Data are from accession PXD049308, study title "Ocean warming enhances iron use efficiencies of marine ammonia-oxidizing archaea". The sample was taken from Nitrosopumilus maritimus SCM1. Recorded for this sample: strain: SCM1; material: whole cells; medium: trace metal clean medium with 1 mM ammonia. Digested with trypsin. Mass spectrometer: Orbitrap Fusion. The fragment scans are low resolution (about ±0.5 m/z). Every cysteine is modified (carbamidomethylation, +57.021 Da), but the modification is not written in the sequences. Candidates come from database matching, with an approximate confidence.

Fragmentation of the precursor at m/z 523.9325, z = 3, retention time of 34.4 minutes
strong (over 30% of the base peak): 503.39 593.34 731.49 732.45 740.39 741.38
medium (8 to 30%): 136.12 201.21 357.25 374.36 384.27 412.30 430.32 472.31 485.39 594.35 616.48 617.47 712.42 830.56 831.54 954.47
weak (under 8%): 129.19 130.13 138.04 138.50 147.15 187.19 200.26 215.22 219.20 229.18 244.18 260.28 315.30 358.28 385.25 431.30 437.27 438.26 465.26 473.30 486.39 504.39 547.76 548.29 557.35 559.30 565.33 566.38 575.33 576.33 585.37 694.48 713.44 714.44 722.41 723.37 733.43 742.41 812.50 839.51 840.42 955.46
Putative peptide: KGEDYFVDLENIK
ID confidence: 99%
Modified residues: none
Calculated mass: 1568.7722 Da
Explained intensity: 77%
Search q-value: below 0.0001
Protein match: Thermosome (Nmar_1577, A9A5Z5)
Location: 192-204
Taxon: Nitrosopumilus maritimus
Observed mass: 1568.776 Da
Marked peaks: 731.49 y6, 740.39 b6, 593.34 b5, 732.45 y6 M+1, 741.38 b6 M+1, 503.39 y4, 616.48 y5, 830.56 y7, 594.35 b5 M+1, 430.32 b4, 374.36 y3, 954.47 b8, 357.25 y6-H2O²⁺ or y3-NH3, 712.42 b12²⁺ or y12-H2O²⁺, 617.47 y5 M+1, 831.54 y7 M+1, 136.12 immonium Y, 412.30 b4-H2O, 485.39 y4-H2O, 722.41 b6-H2O, 575.33 b5-H2O, 504.39 y4 M+1, 129.19 y1-H2O, 955.46 b8 M+1, 839.51 b7, 260.28 y2, 315.30 b3, 147.15 y1, 431.30 b4 M+1, 812.50 y7-H2O